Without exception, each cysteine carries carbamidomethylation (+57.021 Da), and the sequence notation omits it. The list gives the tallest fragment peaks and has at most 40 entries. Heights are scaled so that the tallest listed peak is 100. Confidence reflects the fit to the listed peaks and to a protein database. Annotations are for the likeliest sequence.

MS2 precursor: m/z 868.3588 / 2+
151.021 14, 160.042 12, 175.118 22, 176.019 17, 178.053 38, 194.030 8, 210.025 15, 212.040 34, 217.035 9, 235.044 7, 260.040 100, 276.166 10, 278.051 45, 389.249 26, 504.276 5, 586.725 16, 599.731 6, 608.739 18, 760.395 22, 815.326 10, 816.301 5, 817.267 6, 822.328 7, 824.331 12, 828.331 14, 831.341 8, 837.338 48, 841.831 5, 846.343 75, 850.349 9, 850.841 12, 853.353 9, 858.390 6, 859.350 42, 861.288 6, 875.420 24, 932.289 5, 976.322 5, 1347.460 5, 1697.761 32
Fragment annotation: 175.118 y1; 276.166 y2; 389.249 y3; 504.276 y4; 760.395 y6; 875.420 y7; 861.288 b8; 976.322 b9; 1347.460 b12; 858.390 y7-NH3; 859.350 p-H2O(2+)
Candidate: GLAYDTSDDQQDITR with a calcium ion in place of two protons (+37.947 Da); the site is not settled (0.40)
Precursor neutral mass: 1734.703 Da

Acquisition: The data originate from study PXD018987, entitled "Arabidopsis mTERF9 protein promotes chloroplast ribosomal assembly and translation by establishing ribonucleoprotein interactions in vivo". The sample comes from Arabidopsis thaliana. Digested with trypsin. Measurements were performed with Q Exactive as the instrument.